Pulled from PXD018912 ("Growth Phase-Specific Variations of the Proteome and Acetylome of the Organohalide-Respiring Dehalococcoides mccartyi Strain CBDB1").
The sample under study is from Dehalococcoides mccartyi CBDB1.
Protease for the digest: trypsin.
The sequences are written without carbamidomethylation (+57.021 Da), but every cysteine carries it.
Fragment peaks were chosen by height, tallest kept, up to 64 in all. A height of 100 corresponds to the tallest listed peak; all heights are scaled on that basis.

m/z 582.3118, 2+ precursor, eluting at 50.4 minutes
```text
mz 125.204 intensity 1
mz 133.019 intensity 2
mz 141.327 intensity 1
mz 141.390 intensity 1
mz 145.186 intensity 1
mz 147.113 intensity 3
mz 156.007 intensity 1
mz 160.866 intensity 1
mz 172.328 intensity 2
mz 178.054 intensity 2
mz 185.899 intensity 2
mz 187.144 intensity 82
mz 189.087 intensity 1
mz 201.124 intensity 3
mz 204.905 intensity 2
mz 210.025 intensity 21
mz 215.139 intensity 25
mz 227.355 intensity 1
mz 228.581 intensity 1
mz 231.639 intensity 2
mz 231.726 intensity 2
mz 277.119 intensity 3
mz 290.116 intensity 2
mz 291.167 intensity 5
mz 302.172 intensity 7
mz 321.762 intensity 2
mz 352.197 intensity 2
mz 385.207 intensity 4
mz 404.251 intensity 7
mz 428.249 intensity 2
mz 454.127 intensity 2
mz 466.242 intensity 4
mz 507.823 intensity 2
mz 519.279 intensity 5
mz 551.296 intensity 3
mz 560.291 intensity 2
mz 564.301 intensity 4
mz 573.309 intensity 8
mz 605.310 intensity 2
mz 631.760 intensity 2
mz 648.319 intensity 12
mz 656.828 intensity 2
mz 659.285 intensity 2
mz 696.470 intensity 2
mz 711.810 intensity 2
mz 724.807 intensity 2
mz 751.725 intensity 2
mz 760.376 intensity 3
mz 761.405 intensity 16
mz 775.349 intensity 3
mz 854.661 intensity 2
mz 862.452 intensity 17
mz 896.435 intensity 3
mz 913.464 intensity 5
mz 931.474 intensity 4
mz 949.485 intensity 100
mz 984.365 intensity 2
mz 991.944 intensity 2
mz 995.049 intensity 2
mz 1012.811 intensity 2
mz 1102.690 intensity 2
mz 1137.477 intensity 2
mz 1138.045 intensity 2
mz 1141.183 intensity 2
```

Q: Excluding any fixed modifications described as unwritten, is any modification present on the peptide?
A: No.

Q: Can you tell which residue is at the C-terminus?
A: Lysine [K].

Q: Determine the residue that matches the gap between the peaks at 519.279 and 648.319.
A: The gap is 129.040, which matches glutamate (E), residue mass 129.043.

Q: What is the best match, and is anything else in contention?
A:
- TLSTLEDIGSK, probability 0.99

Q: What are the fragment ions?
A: y1 = 147.113; a2 = 187.144; internal ST = 189.087; internal LS = 201.124; b2 = 215.139; y3 = 291.167; b3 = 302.172; b4-H2O = 385.207; y4 = 404.251; y9-H2O 2+ = 466.242; y5 = 519.279; p-H2O 2+ = 573.309; y6 = 648.319; b7 = 760.376; y7 = 761.405; y8 = 862.452; y9-H2O = 931.474; y9 = 949.485

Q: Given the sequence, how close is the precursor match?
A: Computed m/z 582.3113, giving +0.8 ppm error.

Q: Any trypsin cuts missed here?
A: No site was missed.

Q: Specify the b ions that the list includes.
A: b2, b3 and b7.